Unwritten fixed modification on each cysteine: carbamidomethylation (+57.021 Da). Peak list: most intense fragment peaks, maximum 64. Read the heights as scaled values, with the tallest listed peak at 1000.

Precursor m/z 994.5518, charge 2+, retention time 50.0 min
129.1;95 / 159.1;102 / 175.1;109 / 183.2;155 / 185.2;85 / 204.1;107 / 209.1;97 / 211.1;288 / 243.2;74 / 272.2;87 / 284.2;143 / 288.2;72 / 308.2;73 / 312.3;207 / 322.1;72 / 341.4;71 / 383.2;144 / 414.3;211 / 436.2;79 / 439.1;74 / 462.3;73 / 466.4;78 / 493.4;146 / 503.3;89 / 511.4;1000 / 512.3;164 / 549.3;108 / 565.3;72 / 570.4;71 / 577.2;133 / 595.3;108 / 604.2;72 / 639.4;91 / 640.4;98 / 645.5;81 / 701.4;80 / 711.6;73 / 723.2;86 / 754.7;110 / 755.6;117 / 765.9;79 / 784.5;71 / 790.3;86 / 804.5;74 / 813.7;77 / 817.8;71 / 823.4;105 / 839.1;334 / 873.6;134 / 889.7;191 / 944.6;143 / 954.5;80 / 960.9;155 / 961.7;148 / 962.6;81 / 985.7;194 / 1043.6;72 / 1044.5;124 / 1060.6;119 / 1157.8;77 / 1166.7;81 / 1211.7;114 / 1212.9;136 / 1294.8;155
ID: PLTPADVHNVAFSKPPIGK
ID confidence: 99%
Theoretical neutral mass: 1987.0891 Da; Matched intensity: 56%; Backbone bonds with an ion: 12 of 18; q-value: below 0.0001; Source protein: Cell wall synthesis protein Wag31 (wag31, A0R006); Residues: 2-20; Measured neutral mass: 1987.089 Da; Order not fixed by the main ion series: P1-L2, P4-D6, F12-S13, P16-I17, G18-K19
Marked peaks: y2 +GK at 204.1, y4 +PI at 414.3, y5 +P at 511.4, y6 +K at 639.4, y8 +FS at 873.6, y9 +A at 944.6, y10 +V at 1043.6, y11 +N at 1157.8, y12 +H at 1294.8, y16^2 at 839.1, y17^2 +T at 889.7, b2 +PL at 211.1, b3 +T at 312.3, b6 +PAD at 595.3, b10 at 1044.5, y1-18 at 129.1, y5-18 at 493.4, y11-18^2 at 570.4, b5-18 at 462.3, b6-18 at 577.2, b8-18 at 813.7, a2 at 183.2, a3 at 284.2, precursor-18^2 at 985.7, y5 isotope at 512.3

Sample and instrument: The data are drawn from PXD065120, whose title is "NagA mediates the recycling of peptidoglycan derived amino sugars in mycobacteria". Species: Mycolicibacterium smegmatis. Recorded for this sample: material: whole cells; medium: Middlebrook 7H9; time: mid-exponential phase (OD600 0.8); genotype: wild type. The digest was prepared with trypsin. Tandem mass spectra were obtained on Orbitrap Fusion. Fragments were measured at unit resolution, so match them within 0.5 m/z.